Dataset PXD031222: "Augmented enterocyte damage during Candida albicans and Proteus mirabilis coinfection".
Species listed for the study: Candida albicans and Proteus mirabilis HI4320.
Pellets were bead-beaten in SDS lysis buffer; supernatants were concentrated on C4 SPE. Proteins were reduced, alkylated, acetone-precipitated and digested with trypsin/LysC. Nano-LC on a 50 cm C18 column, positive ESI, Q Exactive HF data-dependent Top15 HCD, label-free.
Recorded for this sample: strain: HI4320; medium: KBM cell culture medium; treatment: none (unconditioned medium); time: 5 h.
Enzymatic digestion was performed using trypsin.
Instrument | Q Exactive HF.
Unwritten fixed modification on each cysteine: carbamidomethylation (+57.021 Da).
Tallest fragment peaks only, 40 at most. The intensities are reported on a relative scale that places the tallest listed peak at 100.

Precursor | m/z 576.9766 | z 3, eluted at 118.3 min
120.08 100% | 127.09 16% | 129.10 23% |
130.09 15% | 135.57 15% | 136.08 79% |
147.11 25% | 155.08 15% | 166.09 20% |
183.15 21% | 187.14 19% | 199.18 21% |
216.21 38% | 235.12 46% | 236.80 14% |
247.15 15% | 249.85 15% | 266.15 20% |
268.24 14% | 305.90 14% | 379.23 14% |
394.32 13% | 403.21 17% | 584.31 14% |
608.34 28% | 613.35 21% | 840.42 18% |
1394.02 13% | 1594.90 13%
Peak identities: y1 (147.11); y6 (608.34); y8 (840.42); b2 (235.12); b4 (403.21); b6 (613.35); y1-H2O (129.10); y1-NH3 (130.09); internal-PAP (266.15); internal-PAPL (379.23); immonium F (120.08); immonium Y (136.08)
Sequences that fit:
- PHPAPLYLTMGTFGVK (confidence 0.90)
Modified residues: none
Chemical formula: C82H125N19O20S
Matched intensity: 58%
Bond coverage: 6 of 15
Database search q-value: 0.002
Precursor neutral mass: 1727.908 Da
Residues whose order the peaks leave open: P1-H2, P3-A4, P5-L6, Y7-L8, T9-M10, G11-V15